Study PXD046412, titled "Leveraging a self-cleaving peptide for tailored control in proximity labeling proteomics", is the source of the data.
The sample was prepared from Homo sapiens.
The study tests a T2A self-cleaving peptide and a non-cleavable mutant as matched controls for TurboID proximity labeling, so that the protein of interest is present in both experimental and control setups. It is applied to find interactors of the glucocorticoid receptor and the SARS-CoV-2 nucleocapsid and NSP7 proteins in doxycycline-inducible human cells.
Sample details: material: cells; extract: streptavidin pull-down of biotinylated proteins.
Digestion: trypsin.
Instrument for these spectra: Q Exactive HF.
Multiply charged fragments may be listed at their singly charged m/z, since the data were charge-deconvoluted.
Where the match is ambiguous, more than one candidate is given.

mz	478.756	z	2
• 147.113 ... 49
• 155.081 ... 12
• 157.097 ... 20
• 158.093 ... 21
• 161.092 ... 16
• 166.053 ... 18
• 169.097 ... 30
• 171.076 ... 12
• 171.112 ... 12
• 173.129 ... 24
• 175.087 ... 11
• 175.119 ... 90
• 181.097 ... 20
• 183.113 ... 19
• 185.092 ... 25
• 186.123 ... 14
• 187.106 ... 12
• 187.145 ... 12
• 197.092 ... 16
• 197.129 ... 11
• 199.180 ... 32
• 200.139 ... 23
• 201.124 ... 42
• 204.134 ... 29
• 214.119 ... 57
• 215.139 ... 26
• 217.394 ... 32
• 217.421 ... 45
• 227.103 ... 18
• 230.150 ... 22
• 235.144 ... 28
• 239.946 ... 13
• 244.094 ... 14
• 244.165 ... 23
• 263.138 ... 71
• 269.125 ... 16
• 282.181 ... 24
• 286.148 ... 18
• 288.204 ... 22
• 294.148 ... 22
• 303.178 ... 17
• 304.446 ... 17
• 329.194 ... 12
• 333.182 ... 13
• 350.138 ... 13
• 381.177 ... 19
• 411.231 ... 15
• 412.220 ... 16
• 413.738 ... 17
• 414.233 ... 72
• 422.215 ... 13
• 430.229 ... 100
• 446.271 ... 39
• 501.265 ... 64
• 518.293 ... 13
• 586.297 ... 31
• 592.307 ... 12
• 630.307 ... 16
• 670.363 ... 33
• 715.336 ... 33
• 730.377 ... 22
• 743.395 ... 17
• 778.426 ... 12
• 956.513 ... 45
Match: VNLEAPEGK (99%)
Chemical formula: C41H69N11O15; Theoretical neutral mass: 955.4975 Da; Explained intensity: 24%; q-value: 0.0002; Protein: Neuroblast differentiation-associated protein AHNAK (AHNAK, Q09666); Observed mass: 955.497 Da; Order taken from the database: V1-N2
Peak labels: 147.113: y1; 186.123: a2; 187.106: y2-NH3; 197.092: b2-NH3; 204.134: y2; 214.119: b2; 333.182: y3; 412.220: y4-H2O; 430.229: y4; 501.265: y5; 630.307: y6; 743.395: y7